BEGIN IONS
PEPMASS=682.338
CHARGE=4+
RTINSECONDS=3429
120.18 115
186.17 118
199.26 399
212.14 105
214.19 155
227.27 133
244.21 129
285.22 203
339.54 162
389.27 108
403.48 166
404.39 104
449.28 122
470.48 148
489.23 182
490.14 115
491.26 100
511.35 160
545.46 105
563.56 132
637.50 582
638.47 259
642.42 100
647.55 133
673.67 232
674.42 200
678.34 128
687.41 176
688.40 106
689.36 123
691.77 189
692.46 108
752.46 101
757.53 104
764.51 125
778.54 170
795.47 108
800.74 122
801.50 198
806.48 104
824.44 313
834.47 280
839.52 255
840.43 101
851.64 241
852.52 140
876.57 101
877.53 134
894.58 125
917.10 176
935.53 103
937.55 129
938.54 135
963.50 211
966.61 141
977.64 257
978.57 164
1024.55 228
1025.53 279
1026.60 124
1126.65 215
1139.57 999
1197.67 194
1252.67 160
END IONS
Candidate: VNAVNPTVVMTSMGQATWSDPHK[Carbamidomethyl]AK (45%) / VNAVNPTVVMTSMGQATWSDPHKAK[Carbamidomethyl] (20%) / VNAVNPTVVMTSMGQATWSDPH[Carbamidomethyl]KAK (10%)
Localization is not certain.
Observed mass: 2725.323 Da
What each peak is for the leading candidate:
a2+: 186.17
b2+: 214.19
b3+: 285.22
y3+: 403.48
y5+: 637.50
y5+ 13C: 638.47
y6+: 752.46
y13++: 757.53
b8+: 795.47
y7+: 839.52
y7+ 13C: 840.43
y15++ or b17++: 851.64
b9-H2O+ or y24+++: 876.57
b9-NH3+: 877.53
b9+: 894.58
y16++: 917.10
b18-H2O++: 935.53
y17++: 966.61
y8+: 1025.53
y8+ 13C: 1026.60
y9+ or b11+: 1126.65
y10+: 1197.67

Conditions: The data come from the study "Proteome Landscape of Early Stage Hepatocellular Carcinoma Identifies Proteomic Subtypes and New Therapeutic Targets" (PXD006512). The sample was prepared from Homo sapiens. The digesting enzyme was trypsin. Acquisition: HCD on Orbitrap Fusion. The fragment scans are low resolution (about ±0.5 m/z).